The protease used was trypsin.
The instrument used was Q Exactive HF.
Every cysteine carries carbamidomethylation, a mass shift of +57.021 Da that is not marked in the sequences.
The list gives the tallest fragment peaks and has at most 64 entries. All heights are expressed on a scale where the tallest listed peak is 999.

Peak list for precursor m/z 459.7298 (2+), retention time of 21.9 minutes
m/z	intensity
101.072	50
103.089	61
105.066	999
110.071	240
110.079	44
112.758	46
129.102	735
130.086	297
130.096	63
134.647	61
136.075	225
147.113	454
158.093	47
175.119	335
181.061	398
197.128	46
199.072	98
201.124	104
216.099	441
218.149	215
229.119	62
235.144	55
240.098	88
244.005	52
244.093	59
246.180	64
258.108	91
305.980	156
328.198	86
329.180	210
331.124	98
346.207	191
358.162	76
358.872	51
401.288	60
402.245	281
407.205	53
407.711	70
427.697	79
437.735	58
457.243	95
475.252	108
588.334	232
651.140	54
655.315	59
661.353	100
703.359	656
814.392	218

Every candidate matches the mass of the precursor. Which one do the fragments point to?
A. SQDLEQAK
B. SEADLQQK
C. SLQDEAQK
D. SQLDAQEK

Which one? A, SQDLEQAK.

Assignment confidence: 0.99
Interpreted peaks: 147.113 y1, 218.149 y2, 346.207 y3, 475.252 y4, 588.334 y5, 703.359 y6, 216.099 b2, 331.124 b3, 129.102 y1-18, 130.086 y1-17, 201.124 y2-17, 328.198 y3-18, 329.180 y3-17, 457.243 y4-18, 814.392 y7-17, 407.205 y7-18^2, 199.072 b2-17, 229.119 DL internal, 240.098 EQ-18 internal, 244.093 QD internal, 258.108 EQ internal, 358.162 DLE internal, 101.072 immonium Q